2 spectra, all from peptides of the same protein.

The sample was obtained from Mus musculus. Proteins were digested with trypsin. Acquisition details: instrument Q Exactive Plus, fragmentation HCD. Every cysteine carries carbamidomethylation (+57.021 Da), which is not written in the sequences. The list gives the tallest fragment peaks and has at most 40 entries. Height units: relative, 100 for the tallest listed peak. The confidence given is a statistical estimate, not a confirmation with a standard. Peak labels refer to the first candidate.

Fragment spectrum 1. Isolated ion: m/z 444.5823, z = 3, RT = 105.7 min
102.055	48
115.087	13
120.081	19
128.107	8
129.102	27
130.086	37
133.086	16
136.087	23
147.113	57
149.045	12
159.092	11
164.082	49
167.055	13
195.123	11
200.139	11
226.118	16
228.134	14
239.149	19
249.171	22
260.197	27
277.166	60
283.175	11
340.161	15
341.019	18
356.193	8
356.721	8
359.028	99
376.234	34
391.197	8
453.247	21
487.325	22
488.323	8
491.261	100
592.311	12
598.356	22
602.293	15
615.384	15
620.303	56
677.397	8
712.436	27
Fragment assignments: 102.06 immonium E, 129.10 y1-H2O, 130.09 y1-NH3, 136.09 a1, 147.11 y1, 164.08 b1, 200.14 int NL-CO, 226.12 int PQ, 228.13 int NL, 249.17 a2, 260.20 y2, 277.17 b2, 340.16 int PQN, 356.19 int QNL, 356.72 y6++, 376.23 b3, 453.25 int PQNL, 487.33 y4, 491.26 b4, 592.31 a5, 598.36 y5-NH3, 602.29 b5-H2O, 615.38 y5, 620.30 b5, 712.44 y6
Suggested sequence: [Delta:H(2)C(2)]-HLVDEPQNLIK (high, 90%)

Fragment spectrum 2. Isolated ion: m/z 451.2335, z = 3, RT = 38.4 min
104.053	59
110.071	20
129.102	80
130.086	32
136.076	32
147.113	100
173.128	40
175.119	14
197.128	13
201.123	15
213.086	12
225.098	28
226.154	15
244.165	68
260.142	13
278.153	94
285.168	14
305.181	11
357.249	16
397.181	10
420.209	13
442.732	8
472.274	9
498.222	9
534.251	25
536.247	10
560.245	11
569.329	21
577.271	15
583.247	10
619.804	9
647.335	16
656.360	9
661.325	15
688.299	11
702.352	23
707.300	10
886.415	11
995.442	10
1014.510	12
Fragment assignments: 110.07 immonium H, 129.10 y1-H2O, 130.09 y1-NH3, 147.11 y1, 173.13 a2, 201.12 b2, 213.09 int PD, 225.10 int SH, 226.15 y2-H2O, 244.17 y2, 285.17 y5++, 357.25 y3, 472.27 y4, 498.22 b9++, 569.33 y5, 619.80 y11++, 656.36 y6, 886.42 y8, 995.44 b9, 1014.51 y9
Suggested sequence: LSHKDDSPDLPK (very high, 99%)

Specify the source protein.
Albumin (ALB, P02769, Bos taurus).

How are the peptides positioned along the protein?
LSHKDDSPDLPK (127-138), HLVDEPQNLIK (402-412).

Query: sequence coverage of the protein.
The peptides cover 23 of the 607 residues, i.e. 4%.